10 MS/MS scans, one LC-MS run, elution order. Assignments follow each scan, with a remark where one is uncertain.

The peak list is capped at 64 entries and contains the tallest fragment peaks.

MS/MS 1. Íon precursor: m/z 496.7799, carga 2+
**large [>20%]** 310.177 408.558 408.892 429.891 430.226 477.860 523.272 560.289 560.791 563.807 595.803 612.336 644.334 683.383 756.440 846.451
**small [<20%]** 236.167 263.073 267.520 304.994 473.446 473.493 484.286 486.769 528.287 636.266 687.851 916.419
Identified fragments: y2 (310.177), b4 (484.286), b5 (612.336), b6 (683.383), b7 (846.451)
Putative peptide: RIVDQAYK
Certainty: moderate, 70%

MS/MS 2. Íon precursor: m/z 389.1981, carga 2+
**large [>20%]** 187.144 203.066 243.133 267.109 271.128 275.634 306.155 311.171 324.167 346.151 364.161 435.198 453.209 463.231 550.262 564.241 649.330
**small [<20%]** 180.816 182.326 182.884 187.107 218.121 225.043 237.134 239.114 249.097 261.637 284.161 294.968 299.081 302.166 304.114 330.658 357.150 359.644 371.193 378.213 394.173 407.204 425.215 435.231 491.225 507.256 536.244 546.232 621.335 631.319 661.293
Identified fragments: no ion series assigned
Putative peptide: not identified

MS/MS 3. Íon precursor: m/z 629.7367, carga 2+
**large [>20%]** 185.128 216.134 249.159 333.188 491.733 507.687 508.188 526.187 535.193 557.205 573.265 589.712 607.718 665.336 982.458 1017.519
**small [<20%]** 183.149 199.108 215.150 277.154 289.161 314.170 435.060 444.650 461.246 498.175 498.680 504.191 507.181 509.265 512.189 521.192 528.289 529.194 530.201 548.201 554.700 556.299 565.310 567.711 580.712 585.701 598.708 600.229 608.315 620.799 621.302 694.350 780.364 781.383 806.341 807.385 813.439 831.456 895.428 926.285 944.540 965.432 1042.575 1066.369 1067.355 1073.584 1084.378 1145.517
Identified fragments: no ion series assigned
Putative peptide: unknown

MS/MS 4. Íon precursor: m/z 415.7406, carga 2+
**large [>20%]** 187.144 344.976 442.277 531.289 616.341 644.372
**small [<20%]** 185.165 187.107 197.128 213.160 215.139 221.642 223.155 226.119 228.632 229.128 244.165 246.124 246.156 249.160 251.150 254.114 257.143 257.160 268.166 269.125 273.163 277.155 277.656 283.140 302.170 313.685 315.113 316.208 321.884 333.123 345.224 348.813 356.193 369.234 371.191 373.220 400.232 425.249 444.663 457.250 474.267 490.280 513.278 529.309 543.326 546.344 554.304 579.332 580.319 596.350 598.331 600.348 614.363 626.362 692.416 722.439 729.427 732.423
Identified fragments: y2 (246.156), y3 (345.224), y4 (442.277), y4^2+ (221.642), y5 (529.309), y6 (616.341), y7 (729.427), b2 (215.139), b3 (302.170), y2-17 (229.128), y4-17 (425.249), y6-18 (598.331), b2-18 (197.128), b4-18 (371.191), a2 (187.144), int PVA (268.166)
Putative peptide: TLSSPVAR
Certainty: very strong, 98%
PTMs: none
Molecular formula: C35H63N11O12
Matched intensity: 49%
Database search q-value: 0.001
Residues the ladder does not order: A7-R8

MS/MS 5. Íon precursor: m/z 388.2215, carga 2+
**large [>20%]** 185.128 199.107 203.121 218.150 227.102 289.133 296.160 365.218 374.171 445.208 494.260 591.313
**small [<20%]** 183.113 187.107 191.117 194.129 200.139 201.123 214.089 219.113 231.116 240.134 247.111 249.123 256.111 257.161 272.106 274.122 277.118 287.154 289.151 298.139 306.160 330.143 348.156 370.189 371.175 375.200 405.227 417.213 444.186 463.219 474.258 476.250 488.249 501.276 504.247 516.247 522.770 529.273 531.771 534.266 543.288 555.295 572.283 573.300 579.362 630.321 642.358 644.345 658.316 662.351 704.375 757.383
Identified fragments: y2 (218.150), y3 (365.218), y4 (494.260), y5 (591.313), y5^2+ (296.160), y6 (662.351), b2 (185.128), y2-18 (200.139), y2-17 (201.123), y4-18 (476.250), y5-18 (573.300), y5-18^2+ (287.154), y6-18 (644.345), int FA-28 (191.117), int PE-28 (199.107), int FA (219.113), int PE (227.102), int EF-28 (249.123), int EF (277.118), int APE (298.139), int EFA-18 (330.143), int EFA (348.156), int PEF (374.171), int APEF (445.208)
Putative peptide: LAPEFAK
Certainty: strong, 90%
PTMs: none
Molecular formula: C37H58N8O10
Matched intensity: 71%
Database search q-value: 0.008
Residues the ladder does not order: A6-K7
Another precursor seems to contribute: VDSRGLEVMR [z=3] - y2 (306.160), y3 (405.227), y4 (534.266), y6 (704.375), b7 (757.383)

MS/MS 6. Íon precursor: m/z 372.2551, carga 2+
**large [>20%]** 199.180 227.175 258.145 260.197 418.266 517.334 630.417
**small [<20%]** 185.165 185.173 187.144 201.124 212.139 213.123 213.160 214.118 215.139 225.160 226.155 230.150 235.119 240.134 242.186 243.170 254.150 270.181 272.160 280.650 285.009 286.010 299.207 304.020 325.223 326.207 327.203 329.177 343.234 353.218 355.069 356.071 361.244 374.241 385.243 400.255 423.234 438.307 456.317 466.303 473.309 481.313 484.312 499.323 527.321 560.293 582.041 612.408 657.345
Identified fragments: no ion series assigned
Putative peptide: unassigned

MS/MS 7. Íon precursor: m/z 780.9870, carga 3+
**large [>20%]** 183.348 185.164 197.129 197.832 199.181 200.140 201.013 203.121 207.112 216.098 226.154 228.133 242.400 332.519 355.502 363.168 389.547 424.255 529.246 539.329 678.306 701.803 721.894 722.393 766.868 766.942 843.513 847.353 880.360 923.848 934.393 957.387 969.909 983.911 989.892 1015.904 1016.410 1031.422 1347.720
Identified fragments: no ion series assigned
Putative peptide: unassigned

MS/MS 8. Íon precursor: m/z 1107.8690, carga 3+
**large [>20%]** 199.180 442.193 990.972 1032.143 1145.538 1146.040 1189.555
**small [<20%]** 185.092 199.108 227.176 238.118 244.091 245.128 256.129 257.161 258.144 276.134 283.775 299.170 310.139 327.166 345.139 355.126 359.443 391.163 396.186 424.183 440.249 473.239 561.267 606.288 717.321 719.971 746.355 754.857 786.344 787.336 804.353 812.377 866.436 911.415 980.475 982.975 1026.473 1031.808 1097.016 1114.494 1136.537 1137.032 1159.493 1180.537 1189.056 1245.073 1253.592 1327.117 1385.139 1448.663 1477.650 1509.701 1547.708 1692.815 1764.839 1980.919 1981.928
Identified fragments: no ion series assigned
Putative peptide: none found

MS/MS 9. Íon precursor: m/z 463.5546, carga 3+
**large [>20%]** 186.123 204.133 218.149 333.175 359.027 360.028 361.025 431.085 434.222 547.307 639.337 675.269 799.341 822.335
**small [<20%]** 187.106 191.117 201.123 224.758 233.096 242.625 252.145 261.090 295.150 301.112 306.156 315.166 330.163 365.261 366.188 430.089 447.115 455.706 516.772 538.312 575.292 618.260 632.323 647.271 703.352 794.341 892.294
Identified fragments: no ion series assigned
Putative peptide: none found

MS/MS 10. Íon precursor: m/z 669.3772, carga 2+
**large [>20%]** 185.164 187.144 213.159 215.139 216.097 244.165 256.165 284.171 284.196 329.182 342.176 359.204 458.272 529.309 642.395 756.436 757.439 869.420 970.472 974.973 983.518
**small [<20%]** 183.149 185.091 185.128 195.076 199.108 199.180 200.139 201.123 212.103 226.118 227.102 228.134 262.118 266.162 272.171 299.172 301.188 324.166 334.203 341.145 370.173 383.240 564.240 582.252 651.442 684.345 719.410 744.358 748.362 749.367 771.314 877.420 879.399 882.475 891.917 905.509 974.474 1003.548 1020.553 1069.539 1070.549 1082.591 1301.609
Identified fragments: y2 (244.165), y7 (719.410), y8 (882.475), y9 (983.518), y10 (1082.591), b3 (256.165)
Putative peptide: AALVTYVTAGFPK
Certainty: strong, 85%
PTMs: none
Molecular formula: C64H100N14O17
Matched intensity: 10%
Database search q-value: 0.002
Residues the ladder does not order: A1-L3, V7-F11, P12-K13

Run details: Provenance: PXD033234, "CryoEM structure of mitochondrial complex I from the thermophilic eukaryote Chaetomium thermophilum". Sample source (organism): Thermochaetoides thermophila. Sample details: material: purified mitochondrial complex I. Proteolysis: trypsin. Which instrument and fragmentation? Orbitrap Fusion Lumos and HCD.